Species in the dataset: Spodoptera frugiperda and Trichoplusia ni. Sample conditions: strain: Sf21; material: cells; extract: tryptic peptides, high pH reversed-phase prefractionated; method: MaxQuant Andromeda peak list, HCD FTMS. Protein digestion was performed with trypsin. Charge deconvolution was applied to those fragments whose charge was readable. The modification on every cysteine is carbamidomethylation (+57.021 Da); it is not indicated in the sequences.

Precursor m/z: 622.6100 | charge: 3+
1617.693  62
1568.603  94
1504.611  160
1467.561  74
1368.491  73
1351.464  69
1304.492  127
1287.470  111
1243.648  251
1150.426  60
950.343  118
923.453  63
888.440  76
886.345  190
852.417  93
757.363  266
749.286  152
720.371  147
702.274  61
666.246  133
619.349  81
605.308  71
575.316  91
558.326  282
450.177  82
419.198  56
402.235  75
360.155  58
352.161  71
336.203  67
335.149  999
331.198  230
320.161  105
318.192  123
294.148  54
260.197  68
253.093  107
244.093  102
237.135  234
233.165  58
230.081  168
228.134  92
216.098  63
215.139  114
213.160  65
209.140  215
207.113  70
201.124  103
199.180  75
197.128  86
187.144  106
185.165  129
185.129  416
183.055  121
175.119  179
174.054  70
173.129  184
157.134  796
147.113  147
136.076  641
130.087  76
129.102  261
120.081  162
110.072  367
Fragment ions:
- immonium H, 110.072
- a2, 157.134
- y1, 175.119
- b2, 185.129
- y2, 335.149
- y3, 450.177
- y5, 666.246
- y6-CH4SO, 749.286
- y7-CH4SO, 886.345
- y7, 950.343
- y9, 1150.426
- y10-CH4SO, 1304.492
- y10-NH3, 1351.464
- y10, 1368.491
- y11, 1467.561
- y12-CH4SO, 1504.611
- y12, 1568.603
- y13-CH4SO, 1617.693
Candidate: ALLTVW(+31.99)AEHM(+15.99)SEDCR 85%
Mods: dioxidation on W6 and oxidation on M10
Formula: C77H120N22O28S2
Theoretical neutral mass: 1864.8084 Da
Bonds covered: 10 of 14
Precursor neutral mass: 1864.808 Da